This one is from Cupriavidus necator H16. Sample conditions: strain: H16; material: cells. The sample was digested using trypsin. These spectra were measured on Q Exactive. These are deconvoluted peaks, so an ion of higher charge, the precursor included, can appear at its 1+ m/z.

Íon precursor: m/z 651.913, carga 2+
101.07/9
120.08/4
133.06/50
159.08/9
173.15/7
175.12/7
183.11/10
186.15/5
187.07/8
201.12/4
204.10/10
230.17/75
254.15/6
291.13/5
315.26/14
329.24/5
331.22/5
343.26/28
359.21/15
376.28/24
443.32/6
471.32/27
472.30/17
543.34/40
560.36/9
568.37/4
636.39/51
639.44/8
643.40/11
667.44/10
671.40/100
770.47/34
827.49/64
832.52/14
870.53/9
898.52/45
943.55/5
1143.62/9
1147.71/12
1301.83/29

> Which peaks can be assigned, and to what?
376.28 y1 +K(+229.16); 636.39 y3 +PY; 832.52 y5 +PV; 343.26 b1 +(+229.16)-L; 471.32 b2 +Q; 568.37 b3 +P; 667.44 b4 +V; 943.55 y6-NH3; 315.26 a1; 443.32 a2; 639.44 a4; 643.40 p-NH3++; 101.07 Q immonium; 230.17 tag ion

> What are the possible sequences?
(+229.16)-LQPVPYK(+229.16) (probable)

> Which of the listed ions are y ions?
y1, y3 and y5.

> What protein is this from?
Probable extra-cytoplasmic solute receptor (H16_B2001, Q0JZP1), residues 179 to 185; the same sequence is also encoded elsewhere (other genes: 1).

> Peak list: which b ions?
b1, b2, b3 and b4.

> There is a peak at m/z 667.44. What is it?
The m/z 667.44 peak is b4, meaning the first 4 residues (LQPV), charge 1+.